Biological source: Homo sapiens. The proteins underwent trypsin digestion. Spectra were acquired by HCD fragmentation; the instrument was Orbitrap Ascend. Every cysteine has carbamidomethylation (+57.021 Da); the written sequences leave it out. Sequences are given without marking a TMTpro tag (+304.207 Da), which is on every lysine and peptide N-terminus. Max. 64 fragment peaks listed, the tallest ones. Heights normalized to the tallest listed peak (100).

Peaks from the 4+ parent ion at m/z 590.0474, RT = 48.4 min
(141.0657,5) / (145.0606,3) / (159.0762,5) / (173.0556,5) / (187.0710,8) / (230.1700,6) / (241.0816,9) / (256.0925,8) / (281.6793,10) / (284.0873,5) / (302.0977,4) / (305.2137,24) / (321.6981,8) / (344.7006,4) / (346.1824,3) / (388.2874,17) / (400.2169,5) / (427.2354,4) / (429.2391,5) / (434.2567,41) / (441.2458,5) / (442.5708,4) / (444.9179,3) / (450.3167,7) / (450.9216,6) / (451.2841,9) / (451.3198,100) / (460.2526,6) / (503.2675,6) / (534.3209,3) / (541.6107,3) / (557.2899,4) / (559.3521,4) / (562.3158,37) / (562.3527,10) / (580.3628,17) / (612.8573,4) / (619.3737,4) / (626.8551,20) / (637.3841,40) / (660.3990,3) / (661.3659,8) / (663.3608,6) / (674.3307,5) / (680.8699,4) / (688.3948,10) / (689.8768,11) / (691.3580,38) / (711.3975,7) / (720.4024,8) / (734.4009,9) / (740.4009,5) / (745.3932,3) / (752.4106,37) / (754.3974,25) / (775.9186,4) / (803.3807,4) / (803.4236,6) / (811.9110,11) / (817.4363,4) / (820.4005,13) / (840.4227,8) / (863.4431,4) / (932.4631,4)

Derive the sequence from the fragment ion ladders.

The precursor, m/z 590.0474 with charge state 4+, has neutral mass 2356.160 Da.

Series: y; read from: C-terminus; start: water plus a proton (19.018):
y1 451.3198: +432.3020 = K(+304.21)
y2 580.3628: +129.0430 = E
y3 637.3841: +57.0213 = G
y4 752.4106: +115.0265 = D
From the final y ion to the whole peptide (MH+): 1604.76 = an open gap

In the b series, reading runs from the N-terminus and begins at a proton (1.007):
b1 434.2567: +433.2494 = E with the terminal +304.21
b2 562.3158: +128.0591 = Q
b3 691.3580: +129.0422 = E
b4 820.4005: +129.0425 = E

From b 820.4005, y 752.4106 and the neutral mass: 785.36 = an open gap

These singly charged ions give only part of the sequence: EQEE<785.36>DGEK.

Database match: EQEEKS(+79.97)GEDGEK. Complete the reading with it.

785.36 Da is K(+304.21)S(+79.97)GE, whose residues add up to 785.365.
Its calculated mass is 2356.162 Da, and the precursor gives 2356.160.

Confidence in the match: 99%
Peak identities: 145.0606 -> int DG-CO | 159.0762 -> int GE-CO | 173.0556 -> int DG | 187.0710 -> int GE | 281.6793 -> y2-H2O++ | 284.0873 -> int GED-H2O | 302.0977 -> int GED | 305.2137 -> whole tag | 434.2567 -> b1+ | 451.3198 -> y1+ | 534.3209 -> a2+ | 562.3158 -> b2+ | 562.3527 -> y2-H2O+ | 580.3628 -> y2+ | 619.3737 -> y3-H2O+ | 626.8551 -> b5++ | 637.3841 -> y3+ | 661.3659 -> b6-H3PO4++ | 663.3608 -> a3+ | 674.3307 -> b3-NH3+ | 689.8768 -> b7-H3PO4++ | 691.3580 -> b3+ | 720.4024 -> y8-H3PO4++ | 734.4009 -> y4-H2O+ | 752.4106 -> y4+ | 754.3974 -> b8-H3PO4++ | 803.3807 -> b8++ | 811.9110 -> b9-H3PO4++ | 820.4005 -> b4+ | 840.4227 -> b10-H3PO4++ | 863.4431 -> y5-H2O+